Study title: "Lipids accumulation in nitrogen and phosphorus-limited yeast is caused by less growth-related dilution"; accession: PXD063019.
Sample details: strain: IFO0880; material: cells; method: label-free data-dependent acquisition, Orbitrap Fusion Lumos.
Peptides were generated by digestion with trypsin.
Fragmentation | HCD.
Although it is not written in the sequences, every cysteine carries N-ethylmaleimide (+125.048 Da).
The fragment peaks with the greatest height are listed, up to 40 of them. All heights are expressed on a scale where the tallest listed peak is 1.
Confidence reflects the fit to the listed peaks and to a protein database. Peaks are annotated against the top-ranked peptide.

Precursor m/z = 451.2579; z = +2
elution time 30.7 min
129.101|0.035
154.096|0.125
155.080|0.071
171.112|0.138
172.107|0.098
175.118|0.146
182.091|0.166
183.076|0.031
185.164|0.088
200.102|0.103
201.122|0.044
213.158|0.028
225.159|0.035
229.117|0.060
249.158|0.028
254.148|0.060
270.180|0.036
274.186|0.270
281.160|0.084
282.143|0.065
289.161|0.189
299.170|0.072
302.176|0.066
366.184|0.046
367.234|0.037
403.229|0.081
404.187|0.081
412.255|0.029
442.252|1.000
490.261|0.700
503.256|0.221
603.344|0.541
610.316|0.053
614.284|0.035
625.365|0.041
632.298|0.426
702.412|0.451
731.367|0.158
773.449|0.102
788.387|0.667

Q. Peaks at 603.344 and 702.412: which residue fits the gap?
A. The two peaks differ by 99.068; this matches valine (V), residue mass 99.068.

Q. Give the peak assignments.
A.
ion	m/z
a2	172.107
y1	175.118
b2-H2O	182.091
b2-NH3	183.076
internal-VI-CO	185.164
b2	200.102
internal-IS	201.122
internal-VI	213.158
internal-EV	229.117
y2	274.186
b3-H2O	281.160
b3-NH3	282.143
b3	299.170
y5²⁺	302.176
y3	403.229
b4	412.255
p-H2O²⁺	442.252
y4	490.261
y5	603.344
b6-H2O	610.316
y6	702.412
y7	773.449

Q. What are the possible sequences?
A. QAVISEVR
Assignment confidence: confident
Other candidates: none
Looks chimeric with: IGVEVDNR [z=2] - b2 171.112, b3 270.180, y2 289.161, y3 404.187, y4 503.256, y5 632.298, y6 731.367, y7 788.387